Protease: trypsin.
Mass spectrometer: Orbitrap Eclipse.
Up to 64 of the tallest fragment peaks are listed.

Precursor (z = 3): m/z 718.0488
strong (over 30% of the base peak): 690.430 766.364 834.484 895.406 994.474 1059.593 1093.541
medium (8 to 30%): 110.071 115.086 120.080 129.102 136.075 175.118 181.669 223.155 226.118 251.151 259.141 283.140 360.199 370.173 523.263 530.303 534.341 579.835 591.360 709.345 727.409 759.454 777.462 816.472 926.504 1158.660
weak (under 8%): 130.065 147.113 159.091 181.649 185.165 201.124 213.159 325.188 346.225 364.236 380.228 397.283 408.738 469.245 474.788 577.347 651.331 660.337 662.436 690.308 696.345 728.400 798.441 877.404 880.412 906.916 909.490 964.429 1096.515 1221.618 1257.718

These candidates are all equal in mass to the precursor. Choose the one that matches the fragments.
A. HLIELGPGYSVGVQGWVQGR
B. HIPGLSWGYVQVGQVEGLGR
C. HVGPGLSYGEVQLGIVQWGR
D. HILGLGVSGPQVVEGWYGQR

D

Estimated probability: 0.99
Annotated peaks:
175.118	y1 +R
360.199	y3 +GQ
523.263	y4 +Y
709.345	y5 +W
766.364	y6 +G
895.406	y7 +E
994.474	y8 +V
1093.541	y9 +V
251.151	b2 +HI
364.236	b3 +L
534.341	b5 +GL
591.360	b6 +G
690.430	b7 +V
777.462	b8 +S
834.484	b9 +G
1059.593	b11 +PQ
530.303	b11++
1158.660	b12 +V
579.835	b12++
877.404	y7-H2O
346.225	b3-H2O
759.454	b8-H2O
380.228	b8-H2O++
816.472	b9-H2O
408.738	b9-H2O++
223.155	a2
662.436	a7
226.118	int PQ
283.140	int GPQ
325.188	int PQV
370.173	int SGPQ
397.283	int ILGL
110.071	H immonium
136.075	Y immonium
159.091	W immonium